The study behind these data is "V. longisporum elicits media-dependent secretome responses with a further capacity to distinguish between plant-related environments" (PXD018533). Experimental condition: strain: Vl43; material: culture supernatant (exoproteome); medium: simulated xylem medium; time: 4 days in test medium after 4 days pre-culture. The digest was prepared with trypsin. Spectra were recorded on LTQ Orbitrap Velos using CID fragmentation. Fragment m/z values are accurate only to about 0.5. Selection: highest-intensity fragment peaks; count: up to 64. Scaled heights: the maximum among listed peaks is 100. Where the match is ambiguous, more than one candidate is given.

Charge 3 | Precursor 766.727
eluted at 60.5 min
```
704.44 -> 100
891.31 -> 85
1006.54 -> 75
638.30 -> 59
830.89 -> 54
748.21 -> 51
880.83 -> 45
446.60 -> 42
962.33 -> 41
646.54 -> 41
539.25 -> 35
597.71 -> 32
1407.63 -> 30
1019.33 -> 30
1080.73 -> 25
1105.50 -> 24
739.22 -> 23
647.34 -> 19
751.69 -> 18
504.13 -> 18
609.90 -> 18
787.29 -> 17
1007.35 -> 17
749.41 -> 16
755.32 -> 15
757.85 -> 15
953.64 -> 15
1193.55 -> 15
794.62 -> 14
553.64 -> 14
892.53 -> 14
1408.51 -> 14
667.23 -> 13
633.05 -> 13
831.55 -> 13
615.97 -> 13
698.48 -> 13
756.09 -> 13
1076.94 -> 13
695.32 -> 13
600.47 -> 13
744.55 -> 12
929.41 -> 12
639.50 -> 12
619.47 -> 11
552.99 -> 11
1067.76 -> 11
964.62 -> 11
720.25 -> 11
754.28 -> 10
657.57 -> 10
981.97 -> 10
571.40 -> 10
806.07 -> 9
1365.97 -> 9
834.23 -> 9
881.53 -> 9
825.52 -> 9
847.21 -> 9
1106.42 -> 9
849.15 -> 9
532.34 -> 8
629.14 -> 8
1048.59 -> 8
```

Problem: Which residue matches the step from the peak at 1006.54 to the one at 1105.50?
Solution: The gap comes to 98.96. The residue that fits is valine (V), residue mass 99.07.

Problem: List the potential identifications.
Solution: KLDDLNSFFIVDPGVVYNDK (99%)

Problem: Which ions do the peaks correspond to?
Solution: 539.25 (y4) | 638.30 (y5) | 891.31 (y8) | 446.60 (y8++) | 1006.54 (y9) | 1105.50 (y10) | 553.64 (y10++) | 609.90 (y11++) | 1193.55 (b10) | 597.71 (b10++) | 1407.63 (b12) | 704.44 (b12++) | 830.89 (b15++) | 880.83 (b16++) | 962.33 (b17++) | 1019.33 (b18++) | 720.25 (y6-NH3) | 1067.76 (b19-H2O++) | 639.50 (y5 iso1) | 1007.35 (y9 iso1) | 1106.42 (y10 iso1) | 1408.51 (b12 iso1)

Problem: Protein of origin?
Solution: Crh-like protein (HYQ45_018000, A0A8I3AGQ5), residues 54 to 73.

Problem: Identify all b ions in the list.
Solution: b10, b12, b15, b16, b17 and b18.